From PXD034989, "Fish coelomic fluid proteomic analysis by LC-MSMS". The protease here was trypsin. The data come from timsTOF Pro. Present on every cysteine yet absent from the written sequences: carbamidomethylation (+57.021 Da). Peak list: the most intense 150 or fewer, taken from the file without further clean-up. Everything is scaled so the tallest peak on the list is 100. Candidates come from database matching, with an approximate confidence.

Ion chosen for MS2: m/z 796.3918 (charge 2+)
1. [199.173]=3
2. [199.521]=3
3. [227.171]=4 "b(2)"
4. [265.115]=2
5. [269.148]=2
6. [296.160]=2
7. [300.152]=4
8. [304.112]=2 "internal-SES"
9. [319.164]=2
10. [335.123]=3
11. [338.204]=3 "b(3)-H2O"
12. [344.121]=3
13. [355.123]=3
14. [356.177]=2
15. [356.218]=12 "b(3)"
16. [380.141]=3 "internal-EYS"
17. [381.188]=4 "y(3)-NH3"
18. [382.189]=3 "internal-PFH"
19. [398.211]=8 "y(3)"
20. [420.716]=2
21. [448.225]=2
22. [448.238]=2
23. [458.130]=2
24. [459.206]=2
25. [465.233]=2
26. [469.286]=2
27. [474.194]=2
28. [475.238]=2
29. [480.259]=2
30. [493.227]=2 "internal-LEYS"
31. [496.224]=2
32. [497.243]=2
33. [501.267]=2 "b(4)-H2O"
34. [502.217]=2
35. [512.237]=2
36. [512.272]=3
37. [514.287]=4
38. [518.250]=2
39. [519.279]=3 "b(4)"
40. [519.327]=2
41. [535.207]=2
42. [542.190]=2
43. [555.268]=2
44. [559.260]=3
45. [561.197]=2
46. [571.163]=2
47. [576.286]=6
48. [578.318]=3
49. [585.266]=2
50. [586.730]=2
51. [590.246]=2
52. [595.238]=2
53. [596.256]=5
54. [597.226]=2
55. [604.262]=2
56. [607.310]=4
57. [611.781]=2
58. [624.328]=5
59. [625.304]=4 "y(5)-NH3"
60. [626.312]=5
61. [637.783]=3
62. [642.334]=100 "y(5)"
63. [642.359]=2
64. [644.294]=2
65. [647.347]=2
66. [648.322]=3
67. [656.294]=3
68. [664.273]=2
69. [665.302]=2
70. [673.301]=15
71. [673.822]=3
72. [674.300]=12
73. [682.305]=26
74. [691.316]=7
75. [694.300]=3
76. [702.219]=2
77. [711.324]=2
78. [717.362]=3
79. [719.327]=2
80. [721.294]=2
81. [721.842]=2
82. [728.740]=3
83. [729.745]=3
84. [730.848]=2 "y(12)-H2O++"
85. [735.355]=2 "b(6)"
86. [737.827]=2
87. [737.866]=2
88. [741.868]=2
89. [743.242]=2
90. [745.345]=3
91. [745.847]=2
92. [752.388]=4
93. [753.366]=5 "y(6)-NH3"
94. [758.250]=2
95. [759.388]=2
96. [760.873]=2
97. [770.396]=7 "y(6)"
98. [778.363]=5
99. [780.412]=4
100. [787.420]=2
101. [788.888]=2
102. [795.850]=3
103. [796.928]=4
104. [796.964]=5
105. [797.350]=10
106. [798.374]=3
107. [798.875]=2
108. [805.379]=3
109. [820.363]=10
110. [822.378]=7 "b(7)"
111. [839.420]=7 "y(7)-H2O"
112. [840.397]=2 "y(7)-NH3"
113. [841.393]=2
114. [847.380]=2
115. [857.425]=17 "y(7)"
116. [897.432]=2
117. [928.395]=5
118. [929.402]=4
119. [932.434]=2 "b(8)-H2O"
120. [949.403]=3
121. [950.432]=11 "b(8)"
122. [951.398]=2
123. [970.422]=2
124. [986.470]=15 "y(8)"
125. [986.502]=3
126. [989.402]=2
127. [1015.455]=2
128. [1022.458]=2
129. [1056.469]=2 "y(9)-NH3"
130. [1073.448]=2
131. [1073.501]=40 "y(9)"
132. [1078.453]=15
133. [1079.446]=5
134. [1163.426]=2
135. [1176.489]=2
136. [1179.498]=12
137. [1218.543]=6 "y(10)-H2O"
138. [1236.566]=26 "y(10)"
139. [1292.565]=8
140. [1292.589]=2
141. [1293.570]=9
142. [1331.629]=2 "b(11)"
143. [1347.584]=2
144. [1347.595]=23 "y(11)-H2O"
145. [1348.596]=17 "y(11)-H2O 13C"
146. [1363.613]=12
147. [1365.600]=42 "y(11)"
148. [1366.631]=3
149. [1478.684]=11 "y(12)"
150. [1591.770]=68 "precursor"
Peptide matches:
  LLEYSESQPFHNK [0.99]
Chemical formula: C72H106N18O23
Calculated mass: 1590.7678 Da
Precursor mass error: +0.8 ppm
Intensity explained: 54%
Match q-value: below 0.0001